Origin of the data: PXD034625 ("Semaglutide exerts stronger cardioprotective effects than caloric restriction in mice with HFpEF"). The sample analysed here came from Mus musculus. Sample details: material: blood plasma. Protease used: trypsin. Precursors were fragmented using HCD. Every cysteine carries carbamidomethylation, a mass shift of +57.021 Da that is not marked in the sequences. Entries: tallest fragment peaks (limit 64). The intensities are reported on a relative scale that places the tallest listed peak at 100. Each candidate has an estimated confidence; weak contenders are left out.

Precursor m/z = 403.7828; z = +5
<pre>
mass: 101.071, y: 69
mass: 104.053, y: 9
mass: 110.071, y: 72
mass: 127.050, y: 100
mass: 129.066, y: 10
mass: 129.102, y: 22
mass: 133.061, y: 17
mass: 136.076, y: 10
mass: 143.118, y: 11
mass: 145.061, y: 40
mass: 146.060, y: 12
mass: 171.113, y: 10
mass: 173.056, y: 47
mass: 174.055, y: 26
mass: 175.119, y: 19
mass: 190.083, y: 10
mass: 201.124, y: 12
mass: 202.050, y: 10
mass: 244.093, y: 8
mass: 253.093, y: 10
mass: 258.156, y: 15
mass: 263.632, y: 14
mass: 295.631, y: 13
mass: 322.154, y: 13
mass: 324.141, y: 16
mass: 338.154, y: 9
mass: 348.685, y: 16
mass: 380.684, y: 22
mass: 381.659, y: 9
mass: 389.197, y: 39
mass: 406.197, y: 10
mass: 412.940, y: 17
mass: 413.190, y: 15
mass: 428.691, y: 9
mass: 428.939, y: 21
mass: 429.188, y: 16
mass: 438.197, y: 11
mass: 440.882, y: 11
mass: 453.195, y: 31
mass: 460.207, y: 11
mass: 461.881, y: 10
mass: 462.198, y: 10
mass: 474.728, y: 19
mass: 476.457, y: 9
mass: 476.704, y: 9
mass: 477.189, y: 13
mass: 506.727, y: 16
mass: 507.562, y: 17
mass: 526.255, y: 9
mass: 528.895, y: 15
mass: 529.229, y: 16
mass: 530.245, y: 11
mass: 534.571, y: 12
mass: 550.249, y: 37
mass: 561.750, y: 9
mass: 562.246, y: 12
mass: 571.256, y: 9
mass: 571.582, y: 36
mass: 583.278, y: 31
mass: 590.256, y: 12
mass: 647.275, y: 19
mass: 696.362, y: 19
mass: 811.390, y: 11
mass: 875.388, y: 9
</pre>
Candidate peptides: {"IGDQW[Dioxidation]DKQHDLGHMM[Oxidation]R": 0.75, "IGDQW[Dioxidation]DKQHDLGHM[Oxidation]MR": 0.10, "something else": 0.15}
Neutral mass: 2013.878 Da
Fragment matches, taking the likeliest candidate:
* 101.071 = Imm-Q
* 104.053 = Imm-M
* 110.071 = Imm-H
* 143.118 = a2+
* 171.113 = b2+
* 175.119 = y1+
* 258.156 = y2-CH4SO+
* 263.632 = y4-CH4SO++
* 295.631 = y4++
* 322.154 = y2+
* 324.141 = y5++
* 338.154 = y8+++
* 348.685 = y6-CH4SO++
* 380.684 = y6++
* 389.197 = y3-CH4SO+
* 429.188 = b7-H2O++
* 438.197 = b7++
* 453.195 = y3+
* 461.881 = y11+++
* 462.198 = internal W[Dioxidation]DK
* 474.728 = y8-CH4SO++
* 506.727 = y8++
* 526.255 = y4-CH4SO+
* 534.571 = y12+++
* 561.750 = b9-H2O++
* 562.246 = b9-NH3++
* 583.278 = y5-CH4SO+
* 590.256 = y4+
* 647.275 = y5+
* 696.362 = y6-CH4SO+
* 811.390 = y7-CH4SO+
* 875.388 = b7+